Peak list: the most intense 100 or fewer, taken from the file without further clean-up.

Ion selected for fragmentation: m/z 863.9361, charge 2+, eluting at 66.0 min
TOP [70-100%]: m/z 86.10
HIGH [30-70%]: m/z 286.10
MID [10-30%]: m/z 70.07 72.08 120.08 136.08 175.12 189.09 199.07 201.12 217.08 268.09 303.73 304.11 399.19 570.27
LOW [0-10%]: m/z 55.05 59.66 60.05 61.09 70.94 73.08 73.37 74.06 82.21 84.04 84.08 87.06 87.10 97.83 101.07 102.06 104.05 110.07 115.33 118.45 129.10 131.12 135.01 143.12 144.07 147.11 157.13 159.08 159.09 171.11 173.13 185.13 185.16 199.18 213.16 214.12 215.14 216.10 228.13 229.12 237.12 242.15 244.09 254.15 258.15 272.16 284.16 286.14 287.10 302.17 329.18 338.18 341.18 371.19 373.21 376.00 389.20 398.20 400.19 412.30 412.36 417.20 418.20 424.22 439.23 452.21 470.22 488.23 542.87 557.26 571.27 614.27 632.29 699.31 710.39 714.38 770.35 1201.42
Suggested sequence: DTSLASGIVLAEMTYR (0.99)
PTMs: none | Formula: C74H123N19O26S | Calculated monoisotopic mass: 1725.8607 Da | Precursor error: -1.8 ppm | Share of listed intensity explained: 69% | Backbone bonds with an ion: 11 of 15 | Observed mass: 1725.858 Da
Explained peaks: 60.05 S immonium; 72.08 V immonium; 73.08 V immonium+i; 74.06 T immonium; 84.04 E-H2O immonium; 86.10 L/I immonium; 87.10 L/I immonium+i; 102.06 E immonium; 104.05 M immonium; 136.08 Y immonium; 143.12 int GI-CO; 157.13 int LA-CO; 159.08 int AS; 171.11 int GI; 173.13 int SL-CO; 175.12 y1; 185.13 int LA; 185.16 int IV-CO; 189.09 a2; 199.07 b2-H2O; 201.12 int SL; 213.16 int IV; 216.10 int ASG; 217.08 b2; 254.15 int SLA-H2O; 258.15 int SGI; 272.16 int SLA; 284.16 int TSL-H2O; 286.10 b3-H2O; 287.10 b3-H2O+i; 302.17 int TSL; 304.11 b3; 338.18 y2; 389.20 a4; 399.19 b4-H2O; 400.19 b4-H2O+i; 417.20 b4; 418.20 b4+i; 439.23 y3; 470.22 b5-H2O; 488.23 b5; 557.26 b6-H2O; 570.27 y4; 571.27 y4+i; 614.27 b7-H2O; 632.29 b7; 699.31 y5; 770.35 y6

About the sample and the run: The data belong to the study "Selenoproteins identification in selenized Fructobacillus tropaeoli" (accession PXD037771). The sample under study is from Fructobacillus tropaeoli. Conditions of this sample: strain: CRL 2034; material: cell-free extract; medium: MRSf; time: 24 h growth; extract: size-exclusion chromatography selenium peak fraction, trypsin digest. Enzymatic digestion was performed using trypsin. Instrument: Q Exactive HF; fragmentation: HCD.